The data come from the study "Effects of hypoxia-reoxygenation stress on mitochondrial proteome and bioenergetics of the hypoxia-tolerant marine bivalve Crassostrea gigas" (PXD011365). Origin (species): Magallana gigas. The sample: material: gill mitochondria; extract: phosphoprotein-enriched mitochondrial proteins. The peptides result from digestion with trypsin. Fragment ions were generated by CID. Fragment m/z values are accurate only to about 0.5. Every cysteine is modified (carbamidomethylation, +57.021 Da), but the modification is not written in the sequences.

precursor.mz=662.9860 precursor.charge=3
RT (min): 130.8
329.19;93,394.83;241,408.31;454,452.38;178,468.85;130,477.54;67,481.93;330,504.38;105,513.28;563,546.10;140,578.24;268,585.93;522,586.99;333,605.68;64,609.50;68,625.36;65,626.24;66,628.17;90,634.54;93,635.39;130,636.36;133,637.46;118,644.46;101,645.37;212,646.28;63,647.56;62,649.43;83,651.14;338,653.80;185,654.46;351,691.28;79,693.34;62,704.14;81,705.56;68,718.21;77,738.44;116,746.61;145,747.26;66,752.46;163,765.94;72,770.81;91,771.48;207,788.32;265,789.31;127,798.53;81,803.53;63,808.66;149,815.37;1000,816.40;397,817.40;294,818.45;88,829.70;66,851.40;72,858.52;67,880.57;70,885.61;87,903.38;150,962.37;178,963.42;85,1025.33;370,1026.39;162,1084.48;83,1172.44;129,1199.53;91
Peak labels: 329.19 y3 +GPR; 718.21 y6 +NFQ; 815.37 y7 +P; 408.31 y7++; 962.37 y8 +F; 481.93 y8++; 634.54 y11++ +SFA; 477.54 b8++; 1025.33 b9 +A; 513.28 b9++; 1172.44 b10 +F; 635.39 b11++ +P; 765.94 b13++ +NF; 829.70 b14++ +Q; 858.52 b15++ +G; 625.36 y11-H2O++; 468.85 b8-H2O++; 504.38 b9-H2O++; 816.40 y7 isotope; 963.42 y8 isotope; 1026.39 b9 isotope
Likeliest peptide: QLDYEASFAFPNFQGPR (fairly high)
Mods: none | Formula: C92H127N23O27 | Theoretical neutral mass: 1985.9272 Da | Precursor mass error: +4.5 ppm | Bonds covered: 8 of 16 | Observed mass: 1985.936 Da | Order taken from the database: Q1-A6, S7-F8, N12-F13, P16-R17